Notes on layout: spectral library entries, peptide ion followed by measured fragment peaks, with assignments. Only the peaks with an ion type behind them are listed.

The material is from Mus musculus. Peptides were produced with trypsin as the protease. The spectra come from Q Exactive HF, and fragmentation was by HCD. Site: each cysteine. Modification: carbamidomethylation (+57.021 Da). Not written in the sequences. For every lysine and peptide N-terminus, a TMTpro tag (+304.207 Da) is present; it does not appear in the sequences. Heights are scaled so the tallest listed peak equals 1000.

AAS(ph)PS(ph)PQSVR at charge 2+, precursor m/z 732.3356
158.092/66 (y1-NH3)
175.119/305 (y1)
226.119/81 (internal-PQ)
274.188/81 (y2)
295.140/39 (internal-PQS-H2O)
305.215/104 (tag ion)
313.151/49 (internal-PQS)
343.209/41 (y3-H2O)
344.193/43 (y3-NH3)
348.257/163 (a1)
361.219/96 (y3)
376.252/458 (b1)
412.219/31 (internal-PQSV)
419.294/36 (a2)
447.289/210 (b2)
516.310/840 (b3-H3PO4)
568.321/116 (y5-H2O)
569.304/75 (y5-NH3)
586.331/854 (y5)
683.347/96 (p-H3PO4 2+)
752.405/1000 (y7-H3PO4)
780.361/42 (b5-H3PO4)
Conf.: confident, 99%

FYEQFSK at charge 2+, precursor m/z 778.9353
120.081/194 (F immonium)
136.076/368 (Y immonium)
305.214/642 (tag ion)
424.288/198 (a1)
451.320/1000 (y1)
452.283/516 (b1)
538.352/275 (y2)
587.352/108 (a2)
615.347/191 (b2)
716.394/87 (a3)
744.390/249 (b3)
872.448/157 (b4)
Conf.: confident, 99%

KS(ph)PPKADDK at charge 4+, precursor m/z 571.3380
305.214/358 (tag ion)
369.262/95 (b1 2+)
403.773/1000 (b2-H3PO4 2+)
451.320/381 (y1)
566.347/265 (y2)
627.416/67 (internal-PPK)
641.387/119 (y6 2+)
681.373/91 (y3)
689.913/407 (y7 2+)
752.410/93 (y4)
757.446/97 (b5-NH3 2+)
806.538/116 (b2-H3PO4)
813.479/91 (internal-PPKAD)
928.506/70 (internal-PPKADD)
Conf.: confident, 99%